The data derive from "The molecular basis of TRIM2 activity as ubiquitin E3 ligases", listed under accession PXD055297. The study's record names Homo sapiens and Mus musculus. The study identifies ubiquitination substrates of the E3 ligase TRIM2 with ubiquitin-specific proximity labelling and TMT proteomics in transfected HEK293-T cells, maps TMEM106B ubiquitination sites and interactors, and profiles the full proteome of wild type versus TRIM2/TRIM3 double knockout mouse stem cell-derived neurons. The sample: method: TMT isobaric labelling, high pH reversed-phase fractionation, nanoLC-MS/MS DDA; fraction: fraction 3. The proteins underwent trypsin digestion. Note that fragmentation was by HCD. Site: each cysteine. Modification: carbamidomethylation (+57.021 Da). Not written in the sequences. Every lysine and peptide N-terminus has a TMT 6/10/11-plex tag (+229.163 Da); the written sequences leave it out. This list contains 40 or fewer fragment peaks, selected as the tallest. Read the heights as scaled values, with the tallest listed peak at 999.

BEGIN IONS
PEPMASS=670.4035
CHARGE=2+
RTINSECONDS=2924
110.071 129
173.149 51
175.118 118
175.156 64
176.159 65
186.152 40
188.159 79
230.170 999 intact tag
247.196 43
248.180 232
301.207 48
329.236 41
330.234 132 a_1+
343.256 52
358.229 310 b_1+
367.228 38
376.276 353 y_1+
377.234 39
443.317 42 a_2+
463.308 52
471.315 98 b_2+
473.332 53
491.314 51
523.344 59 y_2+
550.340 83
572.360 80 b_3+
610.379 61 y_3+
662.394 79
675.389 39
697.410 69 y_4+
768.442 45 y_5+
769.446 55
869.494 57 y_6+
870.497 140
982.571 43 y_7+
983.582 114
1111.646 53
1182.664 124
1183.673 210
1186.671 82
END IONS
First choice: QITASSFK, 0.99
Chemical formula: C55[13C]8H104N12[15N]2O17
Calculated monoisotopic mass: 1338.7913 Da
Measured neutral mass: 1338.792 Da
Order taken from the database: none